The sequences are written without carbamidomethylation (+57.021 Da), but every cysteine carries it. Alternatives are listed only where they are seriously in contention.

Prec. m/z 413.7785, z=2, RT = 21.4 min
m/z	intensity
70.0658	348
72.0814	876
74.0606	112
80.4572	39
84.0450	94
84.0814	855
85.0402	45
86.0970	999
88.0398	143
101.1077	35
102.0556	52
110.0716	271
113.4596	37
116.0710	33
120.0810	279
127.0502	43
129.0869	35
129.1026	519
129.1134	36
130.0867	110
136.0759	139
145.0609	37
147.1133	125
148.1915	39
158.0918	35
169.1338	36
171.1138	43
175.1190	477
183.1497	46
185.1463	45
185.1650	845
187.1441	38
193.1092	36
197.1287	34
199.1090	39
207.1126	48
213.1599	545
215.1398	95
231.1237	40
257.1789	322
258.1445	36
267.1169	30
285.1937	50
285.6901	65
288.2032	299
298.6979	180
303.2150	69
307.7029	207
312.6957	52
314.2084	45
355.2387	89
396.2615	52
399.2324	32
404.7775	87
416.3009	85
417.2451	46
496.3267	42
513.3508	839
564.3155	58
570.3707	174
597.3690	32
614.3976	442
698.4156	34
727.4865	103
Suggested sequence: VLTPLKR (99%)
Molecular formula: C38H71N11O9
Theoretical neutral mass: 825.5436 Da
Share of listed intensity explained: 71%
Bonds covered: 6 of 6
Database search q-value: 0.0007
Interpreted peaks: [(70.0658, "immonium P"), (72.0814, "immonium V"), (74.0606, "immonium T"), (84.0814, "immonium K-NH3"), (86.0970, "immonium L/I"), (101.1077, "immonium K"), (129.1134, "immonium R"), (158.0918, "y1-NH3"), (171.1138, "int TP-CO"), (175.1190, "y1"), (185.1650, "a2"), (187.1441, "int LT-CO"), (197.1287, "int LT-H2O"), (199.1090, "int TP"), (213.1599, "b2"), (215.1398, "int LT"), (257.1789, "y4 2+"), (298.6979, "y5-H2O 2+"), (303.2150, "y2"), (307.7029, "y5 2+"), (314.2084, "b3"), (355.2387, "y6-H2O 2+"), (404.7775, "parent-H2O 2+"), (416.3009, "y3"), (496.3267, "y4-NH3"), (513.3508, "y4"), (597.3690, "y5-NH3"), (614.3976, "y5"), (727.4865, "y6")]

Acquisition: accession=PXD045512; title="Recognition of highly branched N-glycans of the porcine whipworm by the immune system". Sample source (organism): Trichuris suis. SDS-PAGE band excised, reduced, alkylated, in-gel trypsin digestion; nano-LC on Acclaim PepMap C18 (25 cm) with acetonitrile/formic acid gradient; Q Exactive HF Orbitrap, positive mode, top-10 HCD data-dependent acquisition. The proteins underwent trypsin digestion.